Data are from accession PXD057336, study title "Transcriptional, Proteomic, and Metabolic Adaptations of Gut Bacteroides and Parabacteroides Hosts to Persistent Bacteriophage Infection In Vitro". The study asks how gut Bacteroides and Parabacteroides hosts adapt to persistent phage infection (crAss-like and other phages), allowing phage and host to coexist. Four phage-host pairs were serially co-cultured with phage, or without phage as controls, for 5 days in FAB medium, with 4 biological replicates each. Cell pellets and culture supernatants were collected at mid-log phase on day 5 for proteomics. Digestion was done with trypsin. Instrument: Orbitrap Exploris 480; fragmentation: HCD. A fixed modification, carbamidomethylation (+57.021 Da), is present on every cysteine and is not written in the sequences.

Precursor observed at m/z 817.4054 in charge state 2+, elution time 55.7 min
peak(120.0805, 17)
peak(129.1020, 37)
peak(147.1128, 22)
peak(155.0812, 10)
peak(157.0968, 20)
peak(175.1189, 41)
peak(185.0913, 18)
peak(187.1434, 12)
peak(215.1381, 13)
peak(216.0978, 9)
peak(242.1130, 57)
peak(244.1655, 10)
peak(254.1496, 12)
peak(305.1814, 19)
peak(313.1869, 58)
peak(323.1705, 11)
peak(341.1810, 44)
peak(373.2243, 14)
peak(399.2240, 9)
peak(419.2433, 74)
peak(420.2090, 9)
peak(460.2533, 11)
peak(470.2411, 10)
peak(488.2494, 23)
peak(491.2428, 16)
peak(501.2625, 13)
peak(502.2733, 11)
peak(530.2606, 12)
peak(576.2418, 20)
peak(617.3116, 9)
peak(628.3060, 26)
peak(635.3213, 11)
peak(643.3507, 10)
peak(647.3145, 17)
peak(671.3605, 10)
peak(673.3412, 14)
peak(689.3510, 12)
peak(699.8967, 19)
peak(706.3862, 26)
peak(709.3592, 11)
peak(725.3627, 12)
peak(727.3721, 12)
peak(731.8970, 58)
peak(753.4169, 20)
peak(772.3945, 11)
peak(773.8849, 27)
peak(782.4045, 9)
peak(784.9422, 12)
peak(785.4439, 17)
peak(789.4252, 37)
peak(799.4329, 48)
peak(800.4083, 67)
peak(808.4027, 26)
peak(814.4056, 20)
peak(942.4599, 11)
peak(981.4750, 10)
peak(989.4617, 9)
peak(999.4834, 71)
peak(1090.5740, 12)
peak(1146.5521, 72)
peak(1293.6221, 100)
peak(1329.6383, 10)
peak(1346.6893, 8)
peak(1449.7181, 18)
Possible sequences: {"SPGVFFGQSVHAN[+0.9840]GTK": "99%"}
Molecular formula: C73H108N20O23
Theoretical neutral mass: 1632.7896 Da
Backbone bonds with an ion: 14 of 15
Residues whose order the peaks leave open: G14-T15
Fragment assignments: 1293.6221 (y12), 1146.5521 (y11), 999.4834 (y10), 313.1869 (a4), 242.1130 (b3), 341.1810 (b4), 129.1020 (y1-H2O), 773.8849 (y15 2+), 628.3060 (y6), 808.4027 (parent-H2O 2+), 488.2494 (b5), 147.1128 (y1), 814.4056 (y8), 157.0968 (a2), 305.1814 (y3), 1449.7181 (y14), 185.0913 (b2), 120.0805 (imm. F), 647.3145 (y12 2+), 491.2428 (y5), 254.1496 (internal PGV), 725.3627 (y14 2+), 727.3721 (y7), 635.3213 (b6), 323.1705 (b4-H2O), 460.2533 (a5), 709.3592 (y7-H2O), 942.4599 (y9), 155.0812 (internal PG), 470.2411 (b5-H2O), 981.4750 (y10-H2O), 617.3116 (b6-H2O), 989.4617 (b10-NH3), 420.2090 (y4), 216.0978 (internal QS)